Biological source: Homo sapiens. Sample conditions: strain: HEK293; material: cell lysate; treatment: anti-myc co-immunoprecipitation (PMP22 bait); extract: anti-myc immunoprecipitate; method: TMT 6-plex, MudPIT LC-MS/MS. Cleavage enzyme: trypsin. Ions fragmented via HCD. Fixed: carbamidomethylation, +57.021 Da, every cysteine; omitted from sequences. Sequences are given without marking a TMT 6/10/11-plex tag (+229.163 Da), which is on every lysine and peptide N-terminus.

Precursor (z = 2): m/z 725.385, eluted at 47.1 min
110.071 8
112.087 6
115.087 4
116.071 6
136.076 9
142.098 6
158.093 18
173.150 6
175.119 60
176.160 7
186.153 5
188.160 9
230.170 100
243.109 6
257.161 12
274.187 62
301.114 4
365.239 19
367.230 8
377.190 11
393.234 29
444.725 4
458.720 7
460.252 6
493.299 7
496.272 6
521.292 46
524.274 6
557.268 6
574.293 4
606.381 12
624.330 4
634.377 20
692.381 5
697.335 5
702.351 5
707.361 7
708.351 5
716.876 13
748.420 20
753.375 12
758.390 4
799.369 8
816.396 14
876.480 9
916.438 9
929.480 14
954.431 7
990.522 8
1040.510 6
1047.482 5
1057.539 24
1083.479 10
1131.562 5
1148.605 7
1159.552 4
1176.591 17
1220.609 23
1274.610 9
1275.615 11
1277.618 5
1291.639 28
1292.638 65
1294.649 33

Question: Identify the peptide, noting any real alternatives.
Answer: YQINQNGEVR
Probability correct: 99%
Also possible: none

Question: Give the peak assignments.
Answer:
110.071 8 ?
112.087 6 immonium R-NH3
115.087 4 ?
116.071 6 ?
136.076 9 immonium Y
142.098 6 ?
158.093 18 y1-NH3
173.150 6 ?
175.119 60 y1
176.160 7 ?
186.153 5 ?
188.160 9 ?
230.170 100 tag ion
243.109 6 internal NQ
257.161 12 y2-NH3
274.187 62 y2
301.114 4 internal NGE
365.239 19 a1
367.230 8 ?
377.190 11 ?
393.234 29 b1
444.725 4 ?
458.720 7 ?
460.252 6 y4
493.299 7 a2
496.272 6 ?
521.292 46 b2
524.274 6 ?
557.268 6 y5-NH3
574.293 4 y5
606.381 12 a3
624.330 4 ?
634.377 20 b3
692.381 5 ?
697.335 5 ?
702.351 5 y6
707.361 7 ?
708.351 5 ?
716.876 13 precursor-NH3 2+
748.420 20 b4
753.375 12 ?
758.390 4 ?
799.369 8 y7-NH3
816.396 14 y7
876.480 9 b5
916.438 9 ?
929.480 14 y8
954.431 7 ?
990.522 8 b6
1040.510 6 y9-NH3
1047.482 5 ?
1057.539 24 y9
1083.479 10 ?
1131.562 5 ?
1148.605 7 ?
1159.552 4 b8-NH3
1176.591 17 b8
1220.609 23 ?
1274.610 9 ?
1275.615 11 ?
1277.618 5 ?
1291.639 28 ?
1292.638 65 ?
1294.649 33 ?

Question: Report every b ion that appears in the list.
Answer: b1, b2, b3, b4, b5, b6 and b8.

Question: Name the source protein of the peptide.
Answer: 5'-3' exoribonuclease 1 (XRN1, Q8IZH2), residues 806 to 815.

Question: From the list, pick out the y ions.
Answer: y1, y2, y4, y5, y6, y7, y8 and y9.